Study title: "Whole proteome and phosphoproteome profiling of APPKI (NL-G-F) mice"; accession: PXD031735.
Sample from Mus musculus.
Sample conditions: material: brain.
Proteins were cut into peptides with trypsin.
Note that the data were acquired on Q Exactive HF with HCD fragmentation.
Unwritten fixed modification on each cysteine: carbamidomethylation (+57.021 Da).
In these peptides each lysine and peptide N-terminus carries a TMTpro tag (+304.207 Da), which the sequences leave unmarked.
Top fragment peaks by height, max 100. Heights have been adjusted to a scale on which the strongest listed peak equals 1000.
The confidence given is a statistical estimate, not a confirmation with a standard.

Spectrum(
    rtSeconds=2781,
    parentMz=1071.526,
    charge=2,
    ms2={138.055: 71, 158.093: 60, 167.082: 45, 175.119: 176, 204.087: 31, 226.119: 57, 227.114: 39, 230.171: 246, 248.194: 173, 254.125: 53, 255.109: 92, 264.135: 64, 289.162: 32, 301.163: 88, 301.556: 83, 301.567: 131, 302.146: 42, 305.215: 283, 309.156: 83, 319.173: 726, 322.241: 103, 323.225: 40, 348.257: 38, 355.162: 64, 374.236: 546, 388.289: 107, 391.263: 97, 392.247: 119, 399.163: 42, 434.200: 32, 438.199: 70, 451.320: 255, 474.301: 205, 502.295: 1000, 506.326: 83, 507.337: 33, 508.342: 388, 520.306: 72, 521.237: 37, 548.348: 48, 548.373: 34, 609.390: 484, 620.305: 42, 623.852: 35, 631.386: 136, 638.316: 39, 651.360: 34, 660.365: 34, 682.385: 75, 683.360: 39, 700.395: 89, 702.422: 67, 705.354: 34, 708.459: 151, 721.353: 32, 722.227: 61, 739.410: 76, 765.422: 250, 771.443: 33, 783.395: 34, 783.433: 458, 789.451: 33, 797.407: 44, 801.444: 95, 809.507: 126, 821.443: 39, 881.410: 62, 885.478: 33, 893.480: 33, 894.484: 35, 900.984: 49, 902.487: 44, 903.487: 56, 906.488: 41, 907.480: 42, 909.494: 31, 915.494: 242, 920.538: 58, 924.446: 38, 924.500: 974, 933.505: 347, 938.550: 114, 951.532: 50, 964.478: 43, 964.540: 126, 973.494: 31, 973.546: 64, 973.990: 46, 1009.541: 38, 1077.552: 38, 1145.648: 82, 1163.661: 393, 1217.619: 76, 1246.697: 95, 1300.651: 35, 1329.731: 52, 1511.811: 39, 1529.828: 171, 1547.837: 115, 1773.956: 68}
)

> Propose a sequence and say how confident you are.
SQPT(+79.97)T(+79.97)PQETVTGK 95%

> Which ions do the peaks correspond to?
305.215: intact tag, 355.162: internal-PQE, 392.247: b1, 451.320: y1, 502.295: b2-H2O, 508.342: y2, 520.306: b2, 609.390: y3, 623.852: y9-H3PO4²⁺, 700.395: b4-H3PO4, 708.459: y4, 809.507: y5, 881.410: b5-H3PO4, 920.538: y6-H2O, 938.550: y6, 1145.648: y8-H2O, 1163.661: y8, 1246.697: y9-H3PO4

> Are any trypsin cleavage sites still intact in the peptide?
Count: 0.

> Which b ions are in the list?
b1 and b2.

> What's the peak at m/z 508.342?
m/z 508.342, ion y2, the last 2 residues (GK), charge 1+.